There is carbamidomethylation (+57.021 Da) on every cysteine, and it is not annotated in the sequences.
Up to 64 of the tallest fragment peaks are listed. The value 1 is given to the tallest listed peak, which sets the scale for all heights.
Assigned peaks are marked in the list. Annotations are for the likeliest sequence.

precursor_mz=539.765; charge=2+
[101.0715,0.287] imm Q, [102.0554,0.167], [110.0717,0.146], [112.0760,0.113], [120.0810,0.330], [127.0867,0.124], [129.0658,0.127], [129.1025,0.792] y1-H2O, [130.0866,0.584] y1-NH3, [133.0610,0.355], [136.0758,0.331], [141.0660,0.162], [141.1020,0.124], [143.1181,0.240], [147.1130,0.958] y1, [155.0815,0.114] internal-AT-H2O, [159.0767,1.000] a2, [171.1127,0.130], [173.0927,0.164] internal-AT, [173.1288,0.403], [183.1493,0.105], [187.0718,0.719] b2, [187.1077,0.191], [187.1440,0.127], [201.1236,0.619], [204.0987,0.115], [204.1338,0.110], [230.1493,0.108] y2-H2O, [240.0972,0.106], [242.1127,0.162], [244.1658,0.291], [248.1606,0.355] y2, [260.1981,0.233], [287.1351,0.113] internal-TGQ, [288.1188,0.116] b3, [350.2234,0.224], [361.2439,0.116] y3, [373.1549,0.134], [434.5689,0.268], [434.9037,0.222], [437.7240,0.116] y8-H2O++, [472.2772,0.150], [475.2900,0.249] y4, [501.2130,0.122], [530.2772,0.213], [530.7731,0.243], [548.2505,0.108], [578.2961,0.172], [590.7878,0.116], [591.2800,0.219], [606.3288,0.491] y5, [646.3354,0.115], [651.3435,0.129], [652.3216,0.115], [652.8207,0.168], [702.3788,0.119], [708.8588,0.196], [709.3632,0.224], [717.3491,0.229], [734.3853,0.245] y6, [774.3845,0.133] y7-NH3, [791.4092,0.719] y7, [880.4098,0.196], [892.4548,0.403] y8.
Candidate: DATGQMNLTK, 99%
Theoretical neutral mass: 1077.5125 Da
Matched intensity: 48%
Bond coverage: 8 of 9
Species: Homo sapiens

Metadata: The sample comes from Homo sapiens. Experimental condition: material: colorectal tissue, microdissected cells (FFPE); clinical group: adenoma. Fragmentation was done with HCD.